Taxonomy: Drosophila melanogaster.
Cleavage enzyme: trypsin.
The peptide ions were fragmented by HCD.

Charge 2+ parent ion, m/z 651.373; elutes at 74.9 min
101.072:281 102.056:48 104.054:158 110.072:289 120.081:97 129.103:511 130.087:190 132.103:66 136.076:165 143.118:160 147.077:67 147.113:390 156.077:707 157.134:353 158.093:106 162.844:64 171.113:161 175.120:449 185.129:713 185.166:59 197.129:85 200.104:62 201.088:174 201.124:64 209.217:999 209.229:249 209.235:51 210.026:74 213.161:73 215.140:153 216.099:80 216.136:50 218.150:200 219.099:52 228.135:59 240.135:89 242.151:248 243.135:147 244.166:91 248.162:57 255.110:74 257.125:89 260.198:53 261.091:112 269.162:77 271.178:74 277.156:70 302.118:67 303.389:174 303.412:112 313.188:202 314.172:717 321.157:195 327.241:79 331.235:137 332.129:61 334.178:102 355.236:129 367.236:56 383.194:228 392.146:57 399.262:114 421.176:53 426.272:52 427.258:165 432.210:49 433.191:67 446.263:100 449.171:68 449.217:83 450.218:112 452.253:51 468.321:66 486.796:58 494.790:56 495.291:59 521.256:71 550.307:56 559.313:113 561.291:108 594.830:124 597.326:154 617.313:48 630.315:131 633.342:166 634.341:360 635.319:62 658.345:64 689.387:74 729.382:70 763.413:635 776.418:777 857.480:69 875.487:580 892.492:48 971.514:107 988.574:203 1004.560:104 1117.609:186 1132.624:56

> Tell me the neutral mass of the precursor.
1300.731 Da, from (m/z − 1.00728) × 2.

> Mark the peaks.
y1 +K 147.113
y2 +A 218.150
y3 +L 331.235
y4 +D 446.263
y5 +D 561.291
y6 +K 689.387
y7 +S 776.418
y8 +V 875.487
y9 +L 988.574
y9^2+ 494.790
y10 +E 1117.609
y10^2+ 559.313
y11^2+ +A 594.830
b2 +LA 185.129
b3 +E 314.172
b4 +L 427.258
b9 971.514
y1-H2O 129.103
y1-NH3 130.087
y2-NH3 201.124
y8-H2O 857.480
y10-H2O^2+ 550.307
a2 157.134
a4 399.262
immonium E 102.056
y9^2+ isotope 495.291

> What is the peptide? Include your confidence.
LAELVSKDDLAK, 99%
Apparently also in the isolation window: GLGAQLPEAYRK (2+, m/z 651.86): b2 171.113, b3 228.135, y6 763.413, y8 1004.560, y10 1132.624